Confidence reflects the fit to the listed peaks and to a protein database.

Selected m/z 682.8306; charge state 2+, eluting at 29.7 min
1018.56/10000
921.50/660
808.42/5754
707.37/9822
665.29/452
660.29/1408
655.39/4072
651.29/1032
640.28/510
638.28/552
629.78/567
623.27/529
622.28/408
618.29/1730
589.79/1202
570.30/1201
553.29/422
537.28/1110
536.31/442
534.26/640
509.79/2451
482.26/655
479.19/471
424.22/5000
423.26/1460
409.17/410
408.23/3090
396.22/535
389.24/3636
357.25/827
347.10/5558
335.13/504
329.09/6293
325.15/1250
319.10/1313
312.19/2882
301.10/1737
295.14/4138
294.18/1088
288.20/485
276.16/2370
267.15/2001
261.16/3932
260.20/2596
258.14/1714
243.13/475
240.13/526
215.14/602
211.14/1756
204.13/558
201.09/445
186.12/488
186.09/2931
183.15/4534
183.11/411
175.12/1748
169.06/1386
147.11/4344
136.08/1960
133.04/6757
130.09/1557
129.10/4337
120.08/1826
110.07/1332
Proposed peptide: EGC[+57.0215]PITPGASFTK, probability 99%
Modified residues: carbamidomethylation on C3; Theoretical neutral mass: 1363.6442 Da; Error: +1.8 ppm; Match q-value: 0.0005; Source protein: Phosrestin-1 (PSYICH_LOCUS2161, A0A9P0CH19); Measured neutral mass: 1363.647 Da; Residues whose order the peaks leave open: E1-G2, P7-G8, S10-T12
Ions assigned:
120.08,imm F
129.10,y1-H2O
130.09,y1-NH3
133.04,imm C(cam)
147.11,y1
169.06,b2-H2O
294.18,PIT-H2O internal
312.19,PIT internal
319.10,a3
329.09,b3-H2O
347.10,b3
482.26,y4
509.79,y10++
553.29,y5
589.79,y11++
640.28,b6-H2O
707.37,y7
808.42,y8
921.50,y9
1018.56,y10

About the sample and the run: Source organism: Psylliodes chrysocephalus. Sample details: material: whole body, adult females (pool of 4). Proteolysis: trypsin. Note that the data were acquired on Q Exactive with HCD fragmentation.